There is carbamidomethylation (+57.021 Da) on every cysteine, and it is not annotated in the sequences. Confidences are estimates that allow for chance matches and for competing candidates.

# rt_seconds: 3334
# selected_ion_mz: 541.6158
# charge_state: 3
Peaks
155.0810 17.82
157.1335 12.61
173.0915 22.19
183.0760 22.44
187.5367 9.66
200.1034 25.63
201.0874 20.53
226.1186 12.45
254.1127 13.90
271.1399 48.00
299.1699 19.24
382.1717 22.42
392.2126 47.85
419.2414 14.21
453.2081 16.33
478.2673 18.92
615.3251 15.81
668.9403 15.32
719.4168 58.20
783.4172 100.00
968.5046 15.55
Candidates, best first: {"EAAQAALGQPAHIM[Oxidation]AK": 0.90}
Share of listed intensity explained: 90%; Backbone bonds with an ion: 5 of 15; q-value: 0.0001; Neutral mass: 1621.826 Da
Peaks accounted for:
a2 173.0915
b2-H2O 183.0760
internal-AQ 200.1034
b2 201.0874
internal-QP 226.1186
b3-H2O 254.1127
internal-AAQ 271.1399
internal-LGQ 299.1699
b4-H2O 382.1717
y7++ 392.2126
internal-PAHI 419.2414
b5-H2O 453.2081
y4 478.2673
y5 615.3251
y7-CH4SO 719.4168
y7 783.4172
y9 968.5046

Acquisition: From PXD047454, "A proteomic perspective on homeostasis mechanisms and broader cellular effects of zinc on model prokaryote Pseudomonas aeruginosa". The sample under study is from Pseudomonas aeruginosa PAO1. Sample details: material: cells; medium: M9 minimal medium; time: 16 h (mid-log phase). The sample was digested using trypsin. The experiment used Q Exactive as its mass spectrometer.